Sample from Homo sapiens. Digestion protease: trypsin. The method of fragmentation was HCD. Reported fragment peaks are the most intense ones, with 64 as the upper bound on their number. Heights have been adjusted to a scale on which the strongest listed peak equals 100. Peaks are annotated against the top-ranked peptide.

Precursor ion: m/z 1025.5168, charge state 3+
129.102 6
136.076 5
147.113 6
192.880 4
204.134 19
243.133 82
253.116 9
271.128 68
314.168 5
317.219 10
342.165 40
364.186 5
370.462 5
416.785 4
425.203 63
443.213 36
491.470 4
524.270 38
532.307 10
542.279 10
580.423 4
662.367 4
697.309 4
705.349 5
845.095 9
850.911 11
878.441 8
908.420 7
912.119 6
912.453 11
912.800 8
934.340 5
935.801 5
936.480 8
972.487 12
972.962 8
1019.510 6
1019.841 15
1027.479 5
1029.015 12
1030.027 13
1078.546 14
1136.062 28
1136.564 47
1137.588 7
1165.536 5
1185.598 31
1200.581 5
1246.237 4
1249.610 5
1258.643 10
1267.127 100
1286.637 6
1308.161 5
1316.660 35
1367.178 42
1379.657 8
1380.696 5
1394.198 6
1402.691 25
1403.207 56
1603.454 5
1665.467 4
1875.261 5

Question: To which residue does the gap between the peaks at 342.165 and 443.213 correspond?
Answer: A difference of 101.048 is observed; it matches threonine (T), residue mass 101.048.

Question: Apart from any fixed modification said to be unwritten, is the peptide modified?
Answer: Yes, specifically acetylation on the N-terminus.

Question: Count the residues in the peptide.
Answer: Residues: 28.

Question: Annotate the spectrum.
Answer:
- 147.11: y1 +K
- 204.13: y2 +G
- 317.22: y3 +L
- 532.31: y6 +GSA
- 936.48: y9 +QFE
- 850.91: y16++
- 908.42: y17++ +D
- 1029.02: y19++ +LK
- 1078.55: y20++ +V
- 1136.06: y21++ +D
- 1185.60: y22++ +V
- 1267.13: y23++ +Y
- 1316.66: y24++ +V
- 1367.18: y25++ +T
- 1402.69: y26++ +A
- 271.13: b2 +[Acetyl]-DL
- 342.17: b3 +A
- 443.21: b4 +T
- 542.28: b5 +V
- 705.35: b6 +Y
- 1379.66: b25++
- 129.10: y1-H2O
- 1308.16: y24-NH3++
- 1394.20: y26-NH3++
- 253.12: b2-H2O
- 425.20: b4-H2O
- 524.27: b5-H2O
- 243.13: a2
- 314.17: a3
- 1019.51: precursor-H2O+++
- 1019.84: precursor-NH3+++
- 364.19: int(TVY)
- 136.08: immonium Y
- 1136.56: y21++ 13C

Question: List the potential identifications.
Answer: [Acetyl]-DLATVYVDVLKDSGRDYVSQFEGSALGK
Match confidence: 99%

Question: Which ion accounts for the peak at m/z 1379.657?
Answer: m/z 1379.657 corresponds to b25++, i.e. the first 25 residues (DLATVYVDVLKDSGRDYVSQFEGSA), charge 2+.